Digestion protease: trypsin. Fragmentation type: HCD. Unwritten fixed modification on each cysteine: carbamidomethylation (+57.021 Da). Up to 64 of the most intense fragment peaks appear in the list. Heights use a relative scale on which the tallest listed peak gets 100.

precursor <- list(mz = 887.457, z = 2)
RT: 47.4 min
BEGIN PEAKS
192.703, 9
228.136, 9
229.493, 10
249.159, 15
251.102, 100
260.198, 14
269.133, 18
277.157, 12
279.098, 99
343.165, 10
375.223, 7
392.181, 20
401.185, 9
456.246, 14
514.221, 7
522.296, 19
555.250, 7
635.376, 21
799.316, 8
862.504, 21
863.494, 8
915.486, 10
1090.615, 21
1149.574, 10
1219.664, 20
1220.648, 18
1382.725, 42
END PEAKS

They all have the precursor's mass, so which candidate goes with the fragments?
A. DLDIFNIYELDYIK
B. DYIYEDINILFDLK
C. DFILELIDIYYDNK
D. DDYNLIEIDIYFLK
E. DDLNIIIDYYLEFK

Chosen: B (DYIYEDINILFDLK).

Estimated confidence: 99%
Identified fragments: 260.198 is y2, 375.223 is y3, 522.296 is y4, 635.376 is y5, 862.504 is y7, 1090.615 is y9, 1219.664 is y10, 1382.725 is y11, 279.098 is b2, 392.181 is b3, 555.250 is b4, 799.316 is b6, 251.102 is a2, 228.136 is int IN, 249.159 is int YI-CO, 277.157 is int YI, 456.246 is int DINI